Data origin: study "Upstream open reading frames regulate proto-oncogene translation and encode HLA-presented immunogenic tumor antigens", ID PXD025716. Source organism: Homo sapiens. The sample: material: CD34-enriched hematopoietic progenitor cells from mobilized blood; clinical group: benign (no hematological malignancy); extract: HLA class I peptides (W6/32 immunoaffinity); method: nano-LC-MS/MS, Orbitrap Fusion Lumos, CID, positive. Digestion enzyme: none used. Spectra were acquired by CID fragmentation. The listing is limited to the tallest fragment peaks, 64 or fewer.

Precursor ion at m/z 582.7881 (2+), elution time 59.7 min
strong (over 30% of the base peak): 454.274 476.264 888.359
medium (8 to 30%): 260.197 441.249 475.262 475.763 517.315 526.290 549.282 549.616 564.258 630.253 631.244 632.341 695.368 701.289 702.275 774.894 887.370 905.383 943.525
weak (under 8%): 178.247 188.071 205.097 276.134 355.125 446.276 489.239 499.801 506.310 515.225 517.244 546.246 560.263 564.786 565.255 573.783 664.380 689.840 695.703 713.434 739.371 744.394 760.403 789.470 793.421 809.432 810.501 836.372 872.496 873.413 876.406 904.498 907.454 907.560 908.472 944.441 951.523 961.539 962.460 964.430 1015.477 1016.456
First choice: QEFQDAWKL
Probability: 99%
Molecular formula: C54H77N13O16
Precursor mass error: +0.4 ppm
Intensity explained: 32%
Backbone bonds with an ion: 6 of 8
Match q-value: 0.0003
Protein: NADPH oxidase 2 (CYBB, P04839)
Protein positions: 374-382
Order taken from the database: Q1-F3
Peaks accounted for: 260.20 = y2 | 446.28 = y3 | 515.23 = b4-18 | 517.24 = b8^2 | 517.32 = y4 | 573.78 = precursor-18^2 | 630.25 = b5-18 | 631.24 = b5-17 | 632.34 = y5 | 701.29 = b6-18 | 702.28 = b6-17 | 760.40 = y6 | 887.37 = b7-18 | 888.36 = b7-17 | 905.38 = b7 | 1015.48 = b8-18 | 1016.46 = b8-17